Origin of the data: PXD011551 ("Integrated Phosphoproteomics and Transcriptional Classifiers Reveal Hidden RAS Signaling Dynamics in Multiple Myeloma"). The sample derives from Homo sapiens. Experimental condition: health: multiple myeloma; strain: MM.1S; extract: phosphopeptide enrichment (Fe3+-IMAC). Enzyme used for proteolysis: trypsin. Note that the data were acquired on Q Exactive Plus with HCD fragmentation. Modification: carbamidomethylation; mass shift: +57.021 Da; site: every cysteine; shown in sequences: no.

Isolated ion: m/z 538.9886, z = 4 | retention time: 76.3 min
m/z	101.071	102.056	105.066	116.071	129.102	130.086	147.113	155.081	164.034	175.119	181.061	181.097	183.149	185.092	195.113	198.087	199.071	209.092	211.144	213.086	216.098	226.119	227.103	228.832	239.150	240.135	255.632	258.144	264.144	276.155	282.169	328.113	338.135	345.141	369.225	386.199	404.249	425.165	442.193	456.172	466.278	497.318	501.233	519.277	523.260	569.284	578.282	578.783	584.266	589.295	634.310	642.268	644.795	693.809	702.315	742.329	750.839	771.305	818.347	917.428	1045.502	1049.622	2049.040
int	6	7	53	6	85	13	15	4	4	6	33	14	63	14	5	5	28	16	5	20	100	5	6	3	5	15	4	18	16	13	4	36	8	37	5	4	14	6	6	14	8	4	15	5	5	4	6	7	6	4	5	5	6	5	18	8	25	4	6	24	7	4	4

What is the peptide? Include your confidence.
  SQEPIPDDQKVS[Phospho]DDDKEK | 99%

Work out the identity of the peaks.
101.071: imm Q; 102.056: imm E; 129.102: y1-H2O; 130.086: y1-NH3; 147.113: y1; 183.149: internal-PI-CO; 185.092: internal-PD-CO; 198.087: b2-H2O; 199.071: b2-NH3; 209.092: internal-EP-H2O; 211.144: internal-PI; 213.086: internal-PD; 216.098: b2; 227.103: internal-EP; 258.144: y2-H2O; 276.155: y2; 328.113: b3-NH3; 345.141: b3; 404.249: y3; 425.165: b4-NH3; 442.193: b4; 456.172: internal-PDDQ; 519.277: y4; 523.260: y9-H3PO4++; 584.266: internal-PDDQK; 634.310: y5; 702.315: y12-H3PO4++; 750.839: y13-H3PO4++; 818.347: y7-H3PO4; 917.428: y8-H3PO4

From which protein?
Protein LYRIC (MTDH, Q86UE4), residues 415 to 432.

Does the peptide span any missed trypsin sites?
2 left uncut: after K10 and K16.